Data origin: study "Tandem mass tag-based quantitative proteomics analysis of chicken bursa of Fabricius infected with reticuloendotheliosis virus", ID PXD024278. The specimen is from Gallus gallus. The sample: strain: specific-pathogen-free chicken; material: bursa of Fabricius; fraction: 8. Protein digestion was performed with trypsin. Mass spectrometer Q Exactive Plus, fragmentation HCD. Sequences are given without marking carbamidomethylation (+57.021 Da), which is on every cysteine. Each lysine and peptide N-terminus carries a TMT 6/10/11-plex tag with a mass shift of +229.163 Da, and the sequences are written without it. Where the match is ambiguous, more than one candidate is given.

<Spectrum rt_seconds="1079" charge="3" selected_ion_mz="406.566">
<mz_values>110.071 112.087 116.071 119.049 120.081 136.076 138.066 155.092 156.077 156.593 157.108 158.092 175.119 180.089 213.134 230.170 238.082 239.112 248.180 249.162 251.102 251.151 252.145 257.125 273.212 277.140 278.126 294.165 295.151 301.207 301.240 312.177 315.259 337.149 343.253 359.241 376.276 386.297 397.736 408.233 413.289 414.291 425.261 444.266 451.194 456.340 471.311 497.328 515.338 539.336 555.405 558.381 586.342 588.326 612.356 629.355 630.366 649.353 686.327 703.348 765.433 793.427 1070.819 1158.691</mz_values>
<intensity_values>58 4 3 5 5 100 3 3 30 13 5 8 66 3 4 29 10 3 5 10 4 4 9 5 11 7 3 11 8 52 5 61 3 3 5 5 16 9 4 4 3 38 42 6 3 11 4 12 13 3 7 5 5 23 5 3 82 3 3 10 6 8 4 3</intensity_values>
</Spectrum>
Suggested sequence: ALTDYIHR [high]
Modified residues: only the fixed ones | Molecular formula: C52[13C]4H89N14[15N]O15 | Monoisotopic mass: 1216.6767 Da | Explained intensity: 77% | Cleavages seen: 7 of 7
Peak assignments: Imm-H (110.071) | Imm-R-NH3 (112.087) | Imm-Y (136.076) | y(2)++ (156.593) | y(1)-H2O (157.108) | y(1)-NH3 (158.092) | y(1) (175.119) | y(3)++ (213.134) | cleaved tag (230.170) | internal-IH (251.151) | a(1) (273.212) | y(2)-H2O (294.165) | y(2)-NH3 (295.151) | b(1) (301.207) | y(2) (312.177) | a(2) (386.297) | y(3)-NH3 (408.233) | b(2) (414.291) | y(3) (425.261) | b(3)-H2O (497.328) | b(3) (515.338) | y(4) (588.326) | b(4)-H2O (612.356) | b(4) (630.366) | y(5)-NH3 (686.327) | y(5) (703.348) | a(5) (765.433) | b(5) (793.427)